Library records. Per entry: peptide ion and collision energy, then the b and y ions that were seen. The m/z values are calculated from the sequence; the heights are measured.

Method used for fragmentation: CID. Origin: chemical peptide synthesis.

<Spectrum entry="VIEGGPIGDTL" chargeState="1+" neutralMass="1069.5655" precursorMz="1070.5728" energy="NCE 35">
<msms>
  <ion mz="399.224" intensity="2.0" label="b4"/>
  <ion mz="456.245" intensity="4.0" label="b5"/>
  <ion mz="518.282" intensity="2.0" label="y5"/>
  <ion mz="553.298" intensity="20.0" label="b6"/>
  <ion mz="615.335" intensity="97.0" label="y6"/>
  <ion mz="666.382" intensity="85.0" label="b7"/>
  <ion mz="672.356" intensity="44.0" label="y7"/>
  <ion mz="723.404" intensity="31.0" label="b8"/>
  <ion mz="729.378" intensity="74.0" label="y8"/>
  <ion mz="838.430" intensity="100.0" label="b9"/>
  <ion mz="858.420" intensity="82.0" label="y9"/>
  <ion mz="939.478" intensity="84.0" label="b10"/>
  <ion mz="971.504" intensity="4.0" label="y10"/>
</msms>
</Spectrum>

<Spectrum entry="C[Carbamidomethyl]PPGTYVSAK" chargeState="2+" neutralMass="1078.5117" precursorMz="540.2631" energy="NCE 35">
<msms>
  <ion mz="218.150" intensity="1.0" label="y2"/>
  <ion mz="258.091" intensity="11.0" label="b2"/>
  <ion mz="305.182" intensity="9.0" label="y3"/>
  <ion mz="355.143" intensity="8.0" label="b3"/>
  <ion mz="404.250" intensity="4.0" label="y4"/>
  <ion mz="412.165" intensity="100.0" label="b4"/>
  <ion mz="460.248" intensity="25.0" label="y9^2"/>
  <ion mz="513.213" intensity="5.0" label="b5"/>
  <ion mz="567.314" intensity="11.0" label="y5"/>
  <ion mz="668.361" intensity="5.0" label="y6"/>
  <ion mz="676.276" intensity="2.0" label="b6"/>
  <ion mz="725.383" intensity="14.0" label="y7"/>
  <ion mz="775.344" intensity="4.0" label="b7"/>
  <ion mz="822.436" intensity="99.0" label="y8"/>
  <ion mz="862.376" intensity="3.0" label="b8"/>
  <ion mz="919.488" intensity="2.0" label="y9"/>
  <ion mz="933.413" intensity="6.0" label="b9"/>
</msms>
</Spectrum>

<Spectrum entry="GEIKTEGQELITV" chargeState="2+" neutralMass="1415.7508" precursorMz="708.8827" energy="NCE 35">
<msms>
  <ion mz="219.134" intensity="17.4" label="y2"/>
  <ion mz="300.155" intensity="2.2" label="b3"/>
  <ion mz="332.218" intensity="4.3" label="y3"/>
  <ion mz="428.250" intensity="6.5" label="b4"/>
  <ion mz="445.302" intensity="37.0" label="y4"/>
  <ion mz="486.735" intensity="2.2" label="b9^2"/>
  <ion mz="529.298" intensity="13.0" label="b5"/>
  <ion mz="543.277" intensity="39.1" label="b10^2"/>
  <ion mz="574.345" intensity="8.7" label="y5"/>
  <ion mz="599.819" intensity="65.2" label="b11^2"/>
  <ion mz="615.851" intensity="4.3" label="y11^2"/>
  <ion mz="650.343" intensity="100.0" label="b12^2"/>
  <ion mz="658.341" intensity="15.2" label="b6"/>
  <ion mz="680.372" intensity="4.3" label="y12^2"/>
  <ion mz="759.425" intensity="8.7" label="y7"/>
  <ion mz="843.421" intensity="13.0" label="b8"/>
  <ion mz="972.463" intensity="13.0" label="b9"/>
  <ion mz="989.515" intensity="6.5" label="y9"/>
  <ion mz="1085.547" intensity="30.4" label="b10"/>
  <ion mz="1117.610" intensity="2.2" label="y10"/>
  <ion mz="1198.631" intensity="73.9" label="b11"/>
</msms>
</Spectrum>

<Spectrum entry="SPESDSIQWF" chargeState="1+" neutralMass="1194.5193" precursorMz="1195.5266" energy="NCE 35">
<msms>
  <ion mz="480.224" intensity="7.0" label="y3"/>
  <ion mz="516.194" intensity="12.0" label="b5"/>
  <ion mz="593.308" intensity="2.0" label="y4"/>
  <ion mz="603.226" intensity="3.0" label="b6"/>
  <ion mz="680.340" intensity="7.0" label="y5"/>
  <ion mz="716.310" intensity="20.0" label="b7"/>
  <ion mz="795.367" intensity="3.0" label="y6"/>
  <ion mz="844.368" intensity="50.0" label="b8"/>
  <ion mz="882.399" intensity="7.0" label="y7"/>
  <ion mz="1011.442" intensity="4.0" label="y8"/>
  <ion mz="1030.448" intensity="100.0" label="b9"/>
</msms>
</Spectrum>

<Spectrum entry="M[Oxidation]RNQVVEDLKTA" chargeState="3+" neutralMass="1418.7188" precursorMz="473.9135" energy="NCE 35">
<msms>
  <ion mz="191.103" intensity="7.0" label="y2"/>
  <ion mz="273.626" intensity="13.0" label="b4^2"/>
  <ion mz="274.158" intensity="5.0" label="y5^2"/>
  <ion mz="304.144" intensity="2.0" label="b2"/>
  <ion mz="319.198" intensity="13.0" label="y3"/>
  <ion mz="323.160" intensity="97.0" label="b5^2"/>
  <ion mz="338.679" intensity="13.0" label="y6^2"/>
  <ion mz="372.695" intensity="94.0" label="b6^2"/>
  <ion mz="388.213" intensity="63.0" label="y7^2"/>
  <ion mz="418.187" intensity="6.0" label="b3"/>
  <ion mz="432.282" intensity="14.0" label="y4"/>
  <ion mz="437.748" intensity="63.0" label="y8^2"/>
  <ion mz="494.729" intensity="16.0" label="b8^2"/>
  <ion mz="501.777" intensity="4.0" label="y9^2"/>
  <ion mz="546.245" intensity="29.0" label="b4"/>
  <ion mz="547.309" intensity="45.0" label="y5"/>
  <ion mz="551.271" intensity="10.0" label="b9^2"/>
  <ion mz="558.798" intensity="4.0" label="y10^2"/>
  <ion mz="615.319" intensity="40.0" label="b10^2"/>
  <ion mz="636.849" intensity="3.0" label="y11^2"/>
  <ion mz="645.314" intensity="54.0" label="b5"/>
  <ion mz="665.843" intensity="32.0" label="b11^2"/>
  <ion mz="676.351" intensity="100.0" label="y6"/>
  <ion mz="744.382" intensity="11.0" label="b6"/>
  <ion mz="775.420" intensity="65.0" label="y7"/>
  <ion mz="874.488" intensity="1.0" label="y8"/>
  <ion mz="1101.536" intensity="3.0" label="b9"/>
</msms>
</Spectrum>